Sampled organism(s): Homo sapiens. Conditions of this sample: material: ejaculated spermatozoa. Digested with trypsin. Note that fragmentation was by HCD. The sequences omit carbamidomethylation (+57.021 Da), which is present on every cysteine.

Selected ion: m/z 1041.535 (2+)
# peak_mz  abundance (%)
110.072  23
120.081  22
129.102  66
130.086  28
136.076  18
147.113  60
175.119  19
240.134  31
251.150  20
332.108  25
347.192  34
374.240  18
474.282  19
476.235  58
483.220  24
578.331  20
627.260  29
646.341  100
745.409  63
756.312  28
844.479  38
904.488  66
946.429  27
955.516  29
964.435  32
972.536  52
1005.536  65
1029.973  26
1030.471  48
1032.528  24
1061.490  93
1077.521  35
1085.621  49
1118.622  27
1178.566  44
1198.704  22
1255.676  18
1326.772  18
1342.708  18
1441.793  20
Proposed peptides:
1. (-17.03)-QKNESADQLIQVVGIEAEK, almost certain
Share of listed intensity explained: 51%
Bonds covered: 13 of 18
Taxon: Homo sapiens
Stretches of unproven order: Q1-K2, N3-E4, S5-A6, G14-I15, A17-E18
Fragment annotation: 129.10 (y1-H2O), 130.09 (y1-NH3), 147.11 (y1), 240.13 (b2), 347.19 (y3), 476.24 (y4), 483.22 (b4), 646.34 (y6), 745.41 (y7), 756.31 (b7), 844.48 (y8), 955.52 (y9-NH3), 972.54 (y9), 1032.53 (p-H2O++), 1085.62 (y10), 1198.70 (y11), 1326.77 (y12), 1441.79 (y13)